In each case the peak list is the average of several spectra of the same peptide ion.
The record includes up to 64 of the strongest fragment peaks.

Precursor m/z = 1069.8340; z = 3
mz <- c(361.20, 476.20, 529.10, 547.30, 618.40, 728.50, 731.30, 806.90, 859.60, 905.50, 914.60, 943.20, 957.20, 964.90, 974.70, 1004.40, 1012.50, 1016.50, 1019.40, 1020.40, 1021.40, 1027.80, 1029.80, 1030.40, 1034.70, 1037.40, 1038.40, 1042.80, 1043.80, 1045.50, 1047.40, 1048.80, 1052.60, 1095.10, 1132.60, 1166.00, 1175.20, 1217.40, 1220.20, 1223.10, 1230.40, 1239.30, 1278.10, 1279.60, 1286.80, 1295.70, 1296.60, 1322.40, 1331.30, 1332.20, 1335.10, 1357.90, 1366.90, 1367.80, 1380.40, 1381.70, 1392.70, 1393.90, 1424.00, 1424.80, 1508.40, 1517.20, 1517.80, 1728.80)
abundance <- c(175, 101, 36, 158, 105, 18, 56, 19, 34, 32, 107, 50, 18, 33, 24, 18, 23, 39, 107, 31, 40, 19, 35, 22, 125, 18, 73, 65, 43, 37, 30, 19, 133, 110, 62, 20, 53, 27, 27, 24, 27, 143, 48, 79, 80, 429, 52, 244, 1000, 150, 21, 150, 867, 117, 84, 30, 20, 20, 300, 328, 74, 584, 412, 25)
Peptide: SM(+15.99)EAPIFHVNGDDVEAVTFIC(+57.02)QLAADWR
ID confidence: 90%
PTMs: oxidation on M2 and carbamidomethylation on C21
Molecular formula: C141H211N37O45S2
Protein match: 2-oxoglutarate dehydrogenase, mitochondrial (kgd1, O74378)
Species: Schizosaccharomyces pombe
Order taken from the database: S1-A16
Ions assigned: {"1331.30": "b24(2+)", "1366.90": "b25(2+)", "1517.20": "b27(2+)", "1295.70": "b23(2+)", "1424.00": "b26(2+)", "361.20": "y2", "547.30": "y4", "1357.90": "b25-H2O(2+)", "1239.30": "b22(2+)", "1095.10": "b20(2+)", "914.60": "b17(2+)", "1019.40": "y8", "618.40": "y5", "476.20": "y3", "1380.40": "y11", "1286.80": "b23-H2O(2+)", "1279.60": "y10", "1508.40": "b27-H2O(2+)", "1038.40": "b19(2+)", "1132.60": "y9", "731.30": "y6", "1175.20": "b21(2+)", "529.10": "y4-H2O", "859.60": "y7", "964.90": "b18(2+)", "905.50": "b17-H2O(2+)", "1020.40": "y8 13C", "1728.80": "b16"}

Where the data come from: Derived from Schizosaccharomyces pombe. The experiment used CID for fragmentation. Fragments were measured at unit resolution, so match them within 0.5 m/z.